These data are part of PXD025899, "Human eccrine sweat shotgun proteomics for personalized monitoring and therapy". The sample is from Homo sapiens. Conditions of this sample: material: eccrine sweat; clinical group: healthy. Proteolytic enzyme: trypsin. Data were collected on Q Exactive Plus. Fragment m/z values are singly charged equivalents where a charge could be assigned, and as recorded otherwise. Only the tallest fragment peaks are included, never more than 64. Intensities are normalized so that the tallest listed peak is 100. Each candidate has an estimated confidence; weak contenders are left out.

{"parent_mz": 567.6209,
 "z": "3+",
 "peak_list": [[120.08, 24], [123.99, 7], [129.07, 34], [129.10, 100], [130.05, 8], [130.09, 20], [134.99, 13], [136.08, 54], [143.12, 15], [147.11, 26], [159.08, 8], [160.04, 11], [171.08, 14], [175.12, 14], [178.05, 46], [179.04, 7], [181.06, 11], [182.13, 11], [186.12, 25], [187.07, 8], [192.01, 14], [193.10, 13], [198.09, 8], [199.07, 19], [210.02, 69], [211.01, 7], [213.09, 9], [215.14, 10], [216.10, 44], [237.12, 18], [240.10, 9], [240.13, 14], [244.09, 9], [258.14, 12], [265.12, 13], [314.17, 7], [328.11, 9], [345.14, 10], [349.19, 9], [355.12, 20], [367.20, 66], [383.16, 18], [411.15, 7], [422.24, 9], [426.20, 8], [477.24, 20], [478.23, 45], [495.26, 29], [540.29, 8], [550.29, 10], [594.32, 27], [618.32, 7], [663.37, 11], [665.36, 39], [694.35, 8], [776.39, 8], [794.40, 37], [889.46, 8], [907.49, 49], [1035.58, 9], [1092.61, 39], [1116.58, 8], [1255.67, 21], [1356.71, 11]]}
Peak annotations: nothing assigned
Ranked matches: unidentified
Precursor neutral mass: 1699.841 Da